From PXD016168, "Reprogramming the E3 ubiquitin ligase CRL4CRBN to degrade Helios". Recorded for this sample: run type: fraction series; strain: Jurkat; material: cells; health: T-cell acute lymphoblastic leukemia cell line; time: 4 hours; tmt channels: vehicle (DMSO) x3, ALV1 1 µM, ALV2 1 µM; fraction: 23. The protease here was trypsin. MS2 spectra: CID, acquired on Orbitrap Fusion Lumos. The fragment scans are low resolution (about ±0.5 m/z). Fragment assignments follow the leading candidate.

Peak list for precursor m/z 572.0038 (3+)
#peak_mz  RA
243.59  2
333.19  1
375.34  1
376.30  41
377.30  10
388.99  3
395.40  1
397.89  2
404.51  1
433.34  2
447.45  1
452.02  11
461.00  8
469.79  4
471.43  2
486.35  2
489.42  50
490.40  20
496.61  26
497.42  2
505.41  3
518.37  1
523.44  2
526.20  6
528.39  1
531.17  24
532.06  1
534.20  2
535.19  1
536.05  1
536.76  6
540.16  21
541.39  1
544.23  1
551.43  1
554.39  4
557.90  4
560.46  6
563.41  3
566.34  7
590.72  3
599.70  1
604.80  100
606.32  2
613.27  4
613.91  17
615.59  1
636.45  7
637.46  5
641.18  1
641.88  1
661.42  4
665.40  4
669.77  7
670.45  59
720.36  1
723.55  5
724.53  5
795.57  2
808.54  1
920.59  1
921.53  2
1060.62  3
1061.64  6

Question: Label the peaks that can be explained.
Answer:
m/z 376.30: y1 +K(tmt)
m/z 489.42: y2 +L
m/z 723.55: y4 +SF
m/z 461.00: b6^2+
m/z 496.61: b7^2+ +A
m/z 540.16: b8^2+ +S
m/z 613.27: b9^2+ +F
m/z 452.02: b6-H2O^2+
m/z 1060.62: b8-H2O
m/z 1061.64: b8-NH3
m/z 604.80: b9-H2O^2+
m/z 566.34: p-H2O^3+
m/z 377.30: y1 isotope
m/z 490.40: y2 isotope

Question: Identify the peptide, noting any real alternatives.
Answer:
#1 (tmt)-NVNYSLASFLK(tmt) (99%)

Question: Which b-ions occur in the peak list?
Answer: b6, b7, b8 and b9.

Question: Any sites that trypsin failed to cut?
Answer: Missed cleavages: none.

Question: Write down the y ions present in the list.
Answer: y1, y2 and y4.